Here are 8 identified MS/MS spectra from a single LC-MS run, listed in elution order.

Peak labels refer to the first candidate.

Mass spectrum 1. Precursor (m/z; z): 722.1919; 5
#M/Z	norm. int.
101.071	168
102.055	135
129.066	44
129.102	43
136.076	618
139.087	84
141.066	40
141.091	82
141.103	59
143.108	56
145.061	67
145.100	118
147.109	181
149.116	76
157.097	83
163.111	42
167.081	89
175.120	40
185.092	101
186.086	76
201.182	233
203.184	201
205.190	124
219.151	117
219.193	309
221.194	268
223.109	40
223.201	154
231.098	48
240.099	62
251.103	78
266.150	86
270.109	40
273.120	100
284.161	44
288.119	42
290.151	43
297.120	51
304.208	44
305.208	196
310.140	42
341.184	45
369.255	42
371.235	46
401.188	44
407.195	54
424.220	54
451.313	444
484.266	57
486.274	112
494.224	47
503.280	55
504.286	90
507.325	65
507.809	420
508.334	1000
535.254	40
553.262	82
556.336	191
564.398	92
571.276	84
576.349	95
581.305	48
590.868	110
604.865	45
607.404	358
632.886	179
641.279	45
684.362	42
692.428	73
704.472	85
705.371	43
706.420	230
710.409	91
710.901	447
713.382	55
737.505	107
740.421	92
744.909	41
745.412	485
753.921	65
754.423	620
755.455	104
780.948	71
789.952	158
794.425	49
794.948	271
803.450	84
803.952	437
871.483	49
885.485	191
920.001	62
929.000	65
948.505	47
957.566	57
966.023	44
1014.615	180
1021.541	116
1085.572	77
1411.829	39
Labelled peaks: 451.313 is y1, 508.334 is y2, 607.404 is y3, 304.208 is y3²⁺, 737.505 is b1, 369.255 is b1²⁺, 1014.615 is b4, 507.809 is b4²⁺, 556.336 is b5²⁺, 604.865 is b6²⁺, 710.901 is b8²⁺, 754.423 is b9²⁺, 803.952 is b10²⁺, 885.485 is b11²⁺, 929.000 is b12²⁺, 1021.541 is b14²⁺, 1085.572 is b15²⁺, 710.409 is y11-H2O²⁺, 745.412 is b9-H2O²⁺, 794.948 is b10-H2O²⁺, 920.001 is b12-H2O²⁺, 948.505 is b13-H2O²⁺, 129.102 is int VG-CO, 145.061 is int SG, 157.097 is int VG, 167.081 is int PS-H2O, 185.092 is int PS, 186.086 is int GQ, 231.098 is int TE, 251.103 is int YS, 266.150 is int PSV-H2O, 270.109 is int GTE-H2O, 273.120 is int SGQ, 284.161 is int PSV, 288.119 is int GTE, 310.140 is int PPD, 494.224 is int PPPDS, 101.071 is imm(Q), 102.055 is imm(E), 136.076 is imm(Y)
Peptide matches:
#1 [+304.2054]-K[+304.2054]YGGPPPDSVYSGQQPSVGTEIFVGK[+304.2054] (prob. 99%)
Theoretical neutral mass: 3605.9498 Da; Explained intensity: 59%; Observed mass: 3605.923 Da; Stretches of unproven order: Y2-G4, P7-D8, G13-Q14, P16-F23

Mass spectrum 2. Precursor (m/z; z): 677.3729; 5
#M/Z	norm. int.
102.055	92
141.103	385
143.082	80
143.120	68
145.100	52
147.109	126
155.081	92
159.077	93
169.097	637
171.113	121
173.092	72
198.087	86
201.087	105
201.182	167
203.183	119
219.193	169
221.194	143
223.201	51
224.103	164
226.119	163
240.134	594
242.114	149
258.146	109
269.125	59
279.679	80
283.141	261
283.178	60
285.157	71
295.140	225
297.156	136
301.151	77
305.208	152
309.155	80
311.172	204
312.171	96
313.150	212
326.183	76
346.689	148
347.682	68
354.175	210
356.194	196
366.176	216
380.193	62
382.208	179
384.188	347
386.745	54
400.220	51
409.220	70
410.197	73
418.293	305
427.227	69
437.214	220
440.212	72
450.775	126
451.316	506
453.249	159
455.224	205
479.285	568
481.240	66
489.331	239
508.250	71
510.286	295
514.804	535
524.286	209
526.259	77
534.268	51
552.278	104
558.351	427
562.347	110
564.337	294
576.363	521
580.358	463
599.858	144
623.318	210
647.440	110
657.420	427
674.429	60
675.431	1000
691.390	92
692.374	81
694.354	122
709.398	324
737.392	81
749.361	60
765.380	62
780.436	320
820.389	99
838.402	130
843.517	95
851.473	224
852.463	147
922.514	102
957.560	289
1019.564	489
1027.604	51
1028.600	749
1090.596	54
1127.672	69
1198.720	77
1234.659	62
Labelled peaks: 451.316 is y1, 580.358 is y2, 709.398 is y3, 780.436 is y4, 851.473 is y5, 922.514 is y6, 1019.564 is y7, 510.286 is y7²⁺, 1090.596 is y8, 1234.659 is y10, 737.392 is y13²⁺, 418.293 is b1, 489.331 is b2, 576.363 is b3, 675.431 is b4, 843.517 is b6, 957.560 is b8, 1028.600 is b9, 1127.672 is b10, 562.347 is y2-H2O, 691.390 is y3-H2O, 692.374 is y3-NH3, 346.689 is y3-NH3²⁺, 382.208 is y4-NH3²⁺, 453.249 is y6-NH3²⁺, 558.351 is b3-H2O, 657.420 is b4-H2O, 647.440 is a4, 141.103 is int PA-CO, 143.082 is int AA, 155.081 is int PG, 159.077 is int AS, 169.097 is int PA, 171.113 is int AV, 173.092 is int AE-CO, 201.087 is int AE, 224.103 is int PGS-H2O, 226.119 is int PAG, 240.134 is int AAP, 242.114 is int PGS, 258.146 is int ASV, 283.141 is int PAGG, 285.157 is int GGAV, 297.156 is int AAPG, 311.172 is int AAPA, 313.150 is int APGS, 354.175 is int PAGGA, 384.188 is int PGSAA, 440.212 is int PAAAE, 455.224 is int PAAGSA, 481.240 is int PGSAAP, 102.055 is imm(E)
Peptide matches:
#1 [+304.2054]-LASVPAGGAVAVSAAPGSAAPAAGSAPAAAEEK[+304.2054] (prob. 99%)
Theoretical neutral mass: 3381.8354 Da; Explained intensity: 67%; Observed mass: 3381.828 Da; Stretches of unproven order: P5-A6, A11-A20, P21-A23, G24-S25

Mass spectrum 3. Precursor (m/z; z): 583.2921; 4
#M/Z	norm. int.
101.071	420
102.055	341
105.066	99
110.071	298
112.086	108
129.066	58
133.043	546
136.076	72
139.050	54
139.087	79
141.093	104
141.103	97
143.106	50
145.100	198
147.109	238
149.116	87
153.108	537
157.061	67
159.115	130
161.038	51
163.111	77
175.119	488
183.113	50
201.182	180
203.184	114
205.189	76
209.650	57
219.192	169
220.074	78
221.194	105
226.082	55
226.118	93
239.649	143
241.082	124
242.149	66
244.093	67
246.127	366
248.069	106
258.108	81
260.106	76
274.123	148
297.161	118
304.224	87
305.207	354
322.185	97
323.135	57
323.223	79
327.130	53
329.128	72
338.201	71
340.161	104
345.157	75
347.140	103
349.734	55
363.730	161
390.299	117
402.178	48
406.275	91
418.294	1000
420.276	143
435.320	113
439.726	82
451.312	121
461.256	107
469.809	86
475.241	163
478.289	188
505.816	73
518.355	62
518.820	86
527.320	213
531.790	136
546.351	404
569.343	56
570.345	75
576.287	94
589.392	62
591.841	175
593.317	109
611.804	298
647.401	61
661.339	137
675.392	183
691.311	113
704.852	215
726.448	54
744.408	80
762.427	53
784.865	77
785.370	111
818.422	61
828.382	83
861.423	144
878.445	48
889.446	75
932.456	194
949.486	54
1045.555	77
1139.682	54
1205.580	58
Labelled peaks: 175.119 is y1, 478.289 is y3, 239.649 is y3²⁺, 593.317 is y4, 297.161 is y4²⁺, 878.445 is y7, 439.726 is y7²⁺, 949.486 is y8, 475.241 is y8²⁺, 531.790 is y9²⁺, 611.804 is y10²⁺, 661.339 is y11²⁺, 704.852 is y12²⁺, 784.865 is y13²⁺, 828.382 is y14²⁺, 418.294 is b1, 546.351 is b2, 675.392 is b3, 762.427 is b4, 461.256 is y3-NH3, 576.287 is y4-NH3, 691.311 is y5-NH3, 861.423 is y7-NH3, 932.456 is y8-NH3, 1045.555 is y9-NH3, 1205.580 is y10-NH3, 744.408 is b4-H2O, 390.299 is a1, 518.355 is a2, 647.401 is a3, 242.149 is int LAG, 329.128 is int C[+57.0215]SV-H2O, 345.157 is int C[+57.0215]LA, 347.140 is int C[+57.0215]SV, 402.178 is int C[+57.0215]LAG, 101.071 is imm(Q), 102.055 is imm(E), 112.086 is imm(R-NH3), 133.043 is imm(C(cam)), 785.370 is y13²⁺ 13C
Peptide matches:
#1 [+304.2054]-LQESC[+57.0215]SVC[+57.0215]LAGLDDFRR (prob. 99%)
Theoretical neutral mass: 2329.1462 Da; Explained intensity: 50%; Observed mass: 2329.139 Da; Stretches of unproven order: G11-D13, F15-R16

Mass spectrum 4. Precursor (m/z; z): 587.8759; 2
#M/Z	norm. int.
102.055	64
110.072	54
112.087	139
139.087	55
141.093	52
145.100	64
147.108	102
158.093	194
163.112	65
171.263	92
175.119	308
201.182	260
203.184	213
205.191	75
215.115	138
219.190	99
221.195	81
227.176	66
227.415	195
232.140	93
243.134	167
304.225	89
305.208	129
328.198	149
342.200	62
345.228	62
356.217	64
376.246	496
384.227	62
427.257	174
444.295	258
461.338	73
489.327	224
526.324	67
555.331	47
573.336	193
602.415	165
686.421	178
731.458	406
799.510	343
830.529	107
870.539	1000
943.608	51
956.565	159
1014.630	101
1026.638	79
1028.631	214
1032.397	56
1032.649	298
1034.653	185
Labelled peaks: 175.119 is y1, 232.140 is y2, 345.228 is y3, 444.295 is y4, 573.336 is y5, 686.421 is y6, 799.510 is y7, 376.246 is b1, 489.327 is b2, 602.415 is b3, 731.458 is b4, 830.529 is b5, 943.608 is b6, 158.093 is y1-NH3, 215.115 is y2-NH3, 328.198 is y3-NH3, 555.331 is y5-H2O, 461.338 is a2, 227.176 is int LL, 243.134 is int LE, 342.200 is int LEV, 356.217 is int LLE, 102.055 is imm(E), 112.087 is imm(R-NH3)
Peptide matches:
#1 [+304.2054]-ALLEVLGR (prob. 99%)
Theoretical neutral mass: 1173.7388 Da; Explained intensity: 50%; Observed mass: 1173.737 Da; Stretches of unproven order: none

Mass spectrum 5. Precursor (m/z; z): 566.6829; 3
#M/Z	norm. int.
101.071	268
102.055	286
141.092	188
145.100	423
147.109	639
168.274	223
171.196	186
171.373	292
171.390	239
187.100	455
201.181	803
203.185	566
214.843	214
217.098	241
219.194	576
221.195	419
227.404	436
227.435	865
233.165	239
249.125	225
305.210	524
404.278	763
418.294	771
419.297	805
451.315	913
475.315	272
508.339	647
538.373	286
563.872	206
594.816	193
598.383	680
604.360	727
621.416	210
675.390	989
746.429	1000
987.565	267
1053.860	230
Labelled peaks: 451.315 is y1, 598.383 is y2, 404.278 is b1, 475.315 is b2, 604.360 is b3, 675.390 is b4, 746.429 is b5, 987.565 is b7, 101.071 is imm(Q), 102.055 is imm(E), 305.210 is intact tag
Peptide matches:
#1 [+304.2054]-VAEAALQIFK[+304.2054] (prob. 99%)
Theoretical neutral mass: 1697.0337 Da; Explained intensity: 39%; Observed mass: 1697.027 Da; Stretches of unproven order: L6-Q7

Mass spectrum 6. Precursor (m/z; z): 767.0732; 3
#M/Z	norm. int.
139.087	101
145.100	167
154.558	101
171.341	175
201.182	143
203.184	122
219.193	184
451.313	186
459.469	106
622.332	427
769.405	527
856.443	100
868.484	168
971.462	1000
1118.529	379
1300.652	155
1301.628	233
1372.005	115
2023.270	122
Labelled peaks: 451.313 is y1, 868.484 is y5, 622.332 is b3, 769.405 is b4, 856.443 is b5, 971.462 is b6, 1118.529 is b7, 1300.652 is b9-H2O
Peptide matches:
#1 [+304.2054]-TTDFSDFLSIVGC[+57.0215]TK[+304.2054] (prob. 99%)
Theoretical neutral mass: 2298.2027 Da; Explained intensity: 65%; Observed mass: 2298.198 Da; Stretches of unproven order: T1-D3, L8-I10, V11-T14

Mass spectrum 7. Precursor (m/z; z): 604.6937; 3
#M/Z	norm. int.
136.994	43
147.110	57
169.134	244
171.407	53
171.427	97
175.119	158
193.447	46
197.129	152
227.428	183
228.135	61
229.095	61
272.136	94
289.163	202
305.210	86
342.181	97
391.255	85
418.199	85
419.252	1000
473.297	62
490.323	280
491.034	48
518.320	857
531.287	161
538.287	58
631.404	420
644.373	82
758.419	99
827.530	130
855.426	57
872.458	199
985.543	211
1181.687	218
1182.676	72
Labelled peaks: 175.119 is y1, 289.163 is y2, 418.199 is y3, 531.287 is y4, 644.373 is y5, 758.419 is y6, 872.458 is y7, 985.543 is y8, 1181.687 is y10, 419.252 is b1, 518.320 is b2, 631.404 is b3, 827.530 is b5, 272.136 is y2-NH3, 855.426 is y7-NH3, 391.255 is a1, 490.323 is a2, 169.134 is int PV-CO, 197.129 is int PV, 228.135 is int LN, 229.095 is int NN, 305.210 is intact tag
Peptide matches:
#1 [+304.2054]-NVLPVLNNLLENR (prob. 99%)
Theoretical neutral mass: 1811.0572 Da; Explained intensity: 86%; Observed mass: 1811.059 Da; Stretches of unproven order: P4-V5

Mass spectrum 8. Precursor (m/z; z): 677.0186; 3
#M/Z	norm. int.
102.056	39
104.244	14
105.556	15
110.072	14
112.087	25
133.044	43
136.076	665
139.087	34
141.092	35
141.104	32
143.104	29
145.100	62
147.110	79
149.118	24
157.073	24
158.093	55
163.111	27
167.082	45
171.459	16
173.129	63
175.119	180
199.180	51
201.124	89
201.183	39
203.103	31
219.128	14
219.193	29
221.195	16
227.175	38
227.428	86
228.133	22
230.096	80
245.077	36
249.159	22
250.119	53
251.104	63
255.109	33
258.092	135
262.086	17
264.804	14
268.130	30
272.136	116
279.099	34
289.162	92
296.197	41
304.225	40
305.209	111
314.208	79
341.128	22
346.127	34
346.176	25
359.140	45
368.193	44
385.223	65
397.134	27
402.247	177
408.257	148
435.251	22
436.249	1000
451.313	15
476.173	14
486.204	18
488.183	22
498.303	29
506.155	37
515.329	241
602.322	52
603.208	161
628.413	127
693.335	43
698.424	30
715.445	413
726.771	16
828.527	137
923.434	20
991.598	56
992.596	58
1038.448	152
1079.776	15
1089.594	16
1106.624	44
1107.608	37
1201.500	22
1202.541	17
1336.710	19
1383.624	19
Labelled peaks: 175.119 is y1, 289.162 is y2, 402.247 is y3, 515.329 is y4, 628.413 is y5, 715.445 is y6, 828.527 is y7, 991.598 is y8, 1106.624 is y9, 1336.710 is y11, 436.249 is b1, 693.335 is b3, 923.434 is b5, 1038.448 is b6, 1201.500 is b7, 158.093 is y1-NH3, 272.136 is y2-NH3, 385.223 is y3-NH3, 498.303 is y4-NH3, 698.424 is y6-NH3, 1089.594 is y9-NH3, 1383.624 is b9-H2O, 408.257 is a1, 173.129 is int LS-CO, 199.180 is int LI-CO, 201.124 is int LS, 227.175 is int LI, 228.133 is int LN, 230.096 is int PC[+57.0215]-CO, 245.077 is int ED, 251.104 is int DY-CO, 258.092 is int PC[+57.0215], 262.086 is int C[+57.0215]T, 279.099 is int DY, 296.197 is int LSL-H2O, 314.208 is int LSL, 341.128 is int PC[+57.0215]T-H2O, 346.127 is int TED, 359.140 is int PC[+57.0215]T, 488.183 is int PC[+57.0215]TE, 506.155 is int C[+57.0215]TED, 603.208 is int PC[+57.0215]TED, 102.056 is imm(E), 112.087 is imm(R-NH3), 133.044 is imm(C(cam)), 136.076 is imm(Y), 992.596 is y8 13C
Peptide matches:
#1 [+304.2054]-MPC[+57.0215]TEDYLSLILNR (prob. 99%)
Theoretical neutral mass: 2028.0327 Da; Explained intensity: 80%; Observed mass: 2028.034 Da; Stretches of unproven order: P2-C3, T4-E5

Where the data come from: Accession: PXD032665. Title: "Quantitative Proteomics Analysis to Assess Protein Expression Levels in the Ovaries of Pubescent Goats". organism=Capra hircus. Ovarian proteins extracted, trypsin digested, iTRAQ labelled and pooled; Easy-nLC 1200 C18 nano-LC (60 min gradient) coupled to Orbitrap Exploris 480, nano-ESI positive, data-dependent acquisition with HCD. Conditions of this sample: strain: Anhui white goat; material: ovary; itraq mix: prepubertal and pubertal ovaries. The peptides result from digestion with trypsin.